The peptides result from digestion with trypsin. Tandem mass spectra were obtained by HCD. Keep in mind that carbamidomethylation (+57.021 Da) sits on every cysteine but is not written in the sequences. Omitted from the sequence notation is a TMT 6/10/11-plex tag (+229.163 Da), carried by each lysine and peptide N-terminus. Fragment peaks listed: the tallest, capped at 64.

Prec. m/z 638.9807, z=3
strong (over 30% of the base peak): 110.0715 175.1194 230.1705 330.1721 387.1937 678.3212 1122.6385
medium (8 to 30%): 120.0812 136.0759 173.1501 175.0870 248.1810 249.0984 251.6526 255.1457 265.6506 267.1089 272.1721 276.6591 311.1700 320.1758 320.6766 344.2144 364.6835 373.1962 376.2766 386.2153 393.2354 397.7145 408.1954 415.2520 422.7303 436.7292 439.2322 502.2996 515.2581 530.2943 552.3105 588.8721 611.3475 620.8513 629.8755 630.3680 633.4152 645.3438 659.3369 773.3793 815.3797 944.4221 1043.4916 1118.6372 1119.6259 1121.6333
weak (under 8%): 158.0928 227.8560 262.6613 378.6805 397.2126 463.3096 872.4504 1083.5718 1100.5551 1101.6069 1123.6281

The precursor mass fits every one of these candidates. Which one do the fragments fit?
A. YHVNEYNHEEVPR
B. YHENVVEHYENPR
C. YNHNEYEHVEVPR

B, which is YHENVVEHYENPR. b and y ions matched in the spectrum: 8 for A, 19 for B and 3 for C.

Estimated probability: 99%
Peaks accounted for:
| m/z | ion |
|---|---|
| 175.1194 | y1 |
| 272.1721 | y2 |
| 386.2153 | y3 |
| 515.2581 | y4 |
| 678.3212 | y5 |
| 815.3797 | y6 |
| 408.1954 | y6++ |
| 944.4221 | y7 |
| 1043.4916 | y8 |
| 393.2354 | b1 |
| 530.2943 | b2 |
| 265.6506 | b2++ |
| 659.3369 | b3 |
| 330.1721 | b3++ |
| 773.3793 | b4 |
| 387.1937 | b4++ |
| 872.4504 | b5 |
| 436.7292 | b5++ |
| 1100.5551 | b7 |
| 158.0928 | y1-NH3 |
| 255.1457 | y2-NH3 |
| 378.6805 | b4-NH3++ |
| 502.2996 | a2 |
| 249.0984 | int(HE-H2O) |
| 267.1089 | int(HE) |
| 110.0715 | Imm-H |
| 136.0759 | Imm-Y |
| 230.1705 | tag ion |